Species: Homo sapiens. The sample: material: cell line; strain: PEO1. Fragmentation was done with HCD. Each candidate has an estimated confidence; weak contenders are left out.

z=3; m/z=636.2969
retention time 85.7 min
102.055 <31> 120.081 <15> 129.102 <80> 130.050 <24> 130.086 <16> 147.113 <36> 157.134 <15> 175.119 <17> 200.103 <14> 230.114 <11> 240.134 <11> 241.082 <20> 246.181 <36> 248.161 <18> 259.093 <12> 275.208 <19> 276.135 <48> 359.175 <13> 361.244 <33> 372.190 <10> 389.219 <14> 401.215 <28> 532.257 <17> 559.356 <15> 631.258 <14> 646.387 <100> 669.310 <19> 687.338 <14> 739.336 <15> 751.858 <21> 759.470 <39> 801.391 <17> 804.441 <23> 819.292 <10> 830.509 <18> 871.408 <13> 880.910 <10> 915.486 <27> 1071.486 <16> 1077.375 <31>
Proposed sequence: (ac)-SEEKDC(cam)GGGDALSNGIKK (99%)
Theoretical neutral mass: 1905.8738 Da
Error: -2.6 ppm
Explained intensity: 50%
Protein match: Oxysterol-binding protein-related protein 1 (OSBPL1A, Q9BXW6)
Position in protein: 515-532
Species: Homo sapiens
Measured neutral mass: 1905.869 Da
Stretches of unproven order: E3-D5, C6-D10, N14-I16
Fragment ions: a1 = 102.06; y1-H2O = 129.10; b1 = 130.05; y1-NH3 = 130.09; y1 = 147.11; b2-H2O = 241.08; b2 = 259.09; y2 = 275.21; internal LSNG = 372.19; y5 = 559.36; b5 = 631.26; y6 = 646.39; y7 = 759.47; y8 = 830.51; y17-NH3^2 = 880.91; b10 = 1077.38